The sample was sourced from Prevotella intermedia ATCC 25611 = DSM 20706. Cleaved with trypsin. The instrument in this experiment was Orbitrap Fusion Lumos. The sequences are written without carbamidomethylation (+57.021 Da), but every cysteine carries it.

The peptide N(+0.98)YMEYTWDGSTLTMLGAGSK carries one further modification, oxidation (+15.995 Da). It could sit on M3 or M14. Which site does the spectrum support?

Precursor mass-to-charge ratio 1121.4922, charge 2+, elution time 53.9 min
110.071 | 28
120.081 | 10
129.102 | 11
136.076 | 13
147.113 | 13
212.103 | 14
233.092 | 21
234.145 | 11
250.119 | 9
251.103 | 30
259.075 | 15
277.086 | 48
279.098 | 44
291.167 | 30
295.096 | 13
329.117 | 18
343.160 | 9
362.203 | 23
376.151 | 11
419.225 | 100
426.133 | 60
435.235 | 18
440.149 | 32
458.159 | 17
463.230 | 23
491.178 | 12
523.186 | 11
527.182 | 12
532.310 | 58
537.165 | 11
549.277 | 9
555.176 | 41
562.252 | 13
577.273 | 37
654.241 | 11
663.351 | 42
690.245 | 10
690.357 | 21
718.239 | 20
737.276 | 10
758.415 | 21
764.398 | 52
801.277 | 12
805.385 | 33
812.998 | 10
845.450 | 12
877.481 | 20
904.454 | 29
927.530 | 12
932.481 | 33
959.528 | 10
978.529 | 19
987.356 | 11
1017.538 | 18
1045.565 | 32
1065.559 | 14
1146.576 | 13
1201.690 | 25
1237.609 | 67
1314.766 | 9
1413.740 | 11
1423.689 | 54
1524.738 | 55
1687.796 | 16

The modification resides on M3; written in full, N(+0.98)YM(+15.99)EYTWDGSTLTMLGAGSK. Ion(s) b3 at 426.133, y13 at 1237.609 and y15 at 1524.738: match for M3, no match for M14.

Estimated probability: 0.98
What each peak is:
129.102	y1-H2O
136.076	imm(Y)
147.113	y1
234.145	y2
251.103	a2
259.075	int(M(+15.99)E-H2O)
277.086	int(M(+15.99)E)
279.098	b2
291.167	y3
362.203	y4
419.225	y5
426.133	b3
440.149	int(YM(+15.99)E)
491.178	b4-CH4SO
527.182	a4
532.310	y6
537.165	b4-H2O
555.176	b4
654.241	b5-CH4SO
663.351	y7
690.245	a5
718.239	b5
764.398	y8
801.277	b6-H2O
877.481	y9
978.529	y10
987.356	b7-H2O
1065.559	y11
1237.609	y13
1423.689	y14
1524.738	y15
1687.796	y16